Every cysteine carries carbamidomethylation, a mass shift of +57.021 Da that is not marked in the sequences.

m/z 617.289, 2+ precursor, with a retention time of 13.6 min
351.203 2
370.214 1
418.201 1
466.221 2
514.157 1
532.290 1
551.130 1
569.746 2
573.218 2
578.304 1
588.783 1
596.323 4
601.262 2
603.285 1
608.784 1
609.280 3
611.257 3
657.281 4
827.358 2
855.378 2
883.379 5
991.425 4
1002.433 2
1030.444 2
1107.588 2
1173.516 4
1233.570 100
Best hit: RPNECPEFGK
Confidence in the match: highly likely, 90%
Alternative assignments: none close
Elemental formula: C52H80N16O17S
Share of listed intensity explained: 75%
Bond coverage: 3 of 9
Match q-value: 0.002
From protein: Hydrogenase expression/formation protein HypD (Fjoh_3912, A5FCZ4)
Taxon: Flavobacterium johnsoniae
Observed mass: 1232.563 Da
Assigned peaks: y3 = 351.203 | b5 = 657.281 | b7 = 883.379 | b8 = 1030.444 | a7 = 855.378 | parent-NH3++ = 608.784 | parent = 1233.570

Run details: Sample origin: Flavobacterium johnsoniae. The enzyme used for digestion was trypsin. The mass spectrometer used for acquisition was timsTOF Pro.